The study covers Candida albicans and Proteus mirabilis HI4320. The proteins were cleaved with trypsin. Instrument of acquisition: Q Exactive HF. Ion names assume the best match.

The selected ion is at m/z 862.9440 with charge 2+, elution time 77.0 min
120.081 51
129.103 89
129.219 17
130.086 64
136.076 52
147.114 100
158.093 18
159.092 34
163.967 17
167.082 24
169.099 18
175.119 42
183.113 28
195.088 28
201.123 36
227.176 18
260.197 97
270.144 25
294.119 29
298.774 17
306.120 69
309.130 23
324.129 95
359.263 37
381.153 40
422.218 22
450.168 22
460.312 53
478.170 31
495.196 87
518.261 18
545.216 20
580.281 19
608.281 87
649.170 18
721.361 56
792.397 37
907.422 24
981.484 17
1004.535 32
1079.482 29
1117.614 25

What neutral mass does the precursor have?
1723.873 Da = 2 × (m/z − 1.00728).

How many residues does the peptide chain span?
A total of 17 residues.

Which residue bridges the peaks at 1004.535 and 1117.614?
The interval measures 113.079 and matches leucine or isoleucine (L/I), residue mass 113.084.

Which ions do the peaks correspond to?
y1 +K = 147.114 | y2 +I = 260.197 | y3 +V = 359.263 | y4 +T = 460.312 | y10 = 1004.535 | y11 +L = 1117.614 | b3 +DAH = 324.129 | b4 +G = 381.153 | b5 +N = 495.196 | b6 +L = 608.281 | b7 +L = 721.361 | b8 +A = 792.397 | b9 +D = 907.422 | b11 +GD = 1079.482 | y1-H2O = 129.103 | y1-NH3 = 130.086 | b3-H2O = 306.120 | b5-NH3 = 478.170 | a6 = 580.281 | int(VT-H2O) = 183.113 | int(HG) = 195.088 | int(VT) = 201.123 | int(LL) = 227.176 | int(HGN) = 309.130 | int(HGNL) = 422.218

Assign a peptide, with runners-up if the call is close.
DAHGNLLADGDSVTVIK
Est. probability: 99%

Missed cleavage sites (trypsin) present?
None were missed.

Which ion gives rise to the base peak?
mz=147.114; ion=y1; description=the last residue (K), charge 1+